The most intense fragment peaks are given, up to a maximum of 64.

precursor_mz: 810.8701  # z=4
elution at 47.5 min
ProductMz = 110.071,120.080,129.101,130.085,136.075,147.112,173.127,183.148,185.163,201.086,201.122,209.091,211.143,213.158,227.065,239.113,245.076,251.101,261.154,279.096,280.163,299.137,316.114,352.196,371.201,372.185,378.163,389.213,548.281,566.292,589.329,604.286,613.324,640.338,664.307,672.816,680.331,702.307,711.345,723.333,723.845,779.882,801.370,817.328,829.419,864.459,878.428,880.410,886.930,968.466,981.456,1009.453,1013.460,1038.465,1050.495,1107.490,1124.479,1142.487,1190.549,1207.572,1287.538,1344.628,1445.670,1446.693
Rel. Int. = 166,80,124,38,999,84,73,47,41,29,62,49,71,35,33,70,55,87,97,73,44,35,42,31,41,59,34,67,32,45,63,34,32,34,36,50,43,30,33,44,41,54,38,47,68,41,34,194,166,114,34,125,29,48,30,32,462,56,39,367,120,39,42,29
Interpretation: EPVTRDEAEDYYDVITHPMDFQTVQNK, confident
Formula: C141H210N36O50S
Theoretical neutral mass: 3239.4717 Da
Mass error: -6.3 ppm
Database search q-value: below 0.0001
Observed mass: 3239.451 Da
Peak assignments: y1 147.11, y2 261.15, y3 389.21, y5 589.33, y7 864.46, y10 1207.57, y10 2+ 604.29, y11 1344.63, y11 2+ 672.82, y12 1445.67, y12 2+ 723.33, y13 2+ 779.88, y14 2+ 829.42, y15 2+ 886.93, y16 2+ 968.47, y18 2+ 1107.49, b10 1142.49, y1-H2O 129.10, y1-NH3 130.09, y3-H2O 371.20, y3-NH3 372.19, y10-NH3 1190.55, y11-NH3 2+ 664.31, y15-NH3 2+ 878.43, b2-H2O 209.09, b5-NH3 566.29, b6-H2O 680.33, b8-H2O 880.41, b9-H2O 1009.45, b10-H2O 1124.48, b11-H2O 1287.54, int(VT-CO) 173.13, int(VI-CO) 185.16, int(EA) 201.09, int(VT) 201.12, int(VI) 213.16, int(DE-H2O) 227.07, int(TH) 239.11, int(DE) 245.08, int(DY-CO) 251.10, int(DY) 279.10, int(DEA) 316.11, int(ITH) 352.20, int(YDV) 378.16, immonium H 110.07, immonium F 120.08, immonium Y 136.08

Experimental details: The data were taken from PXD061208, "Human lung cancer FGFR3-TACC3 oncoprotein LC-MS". The sample was sourced from Homo sapiens. Sample details: strain: A549; material: cell lysate immunoprecipitate; extract: anti-FLAG immunoprecipitation. Digestion enzyme: trypsin. Spectra from Orbitrap Exploris 480, fragmentation method HCD.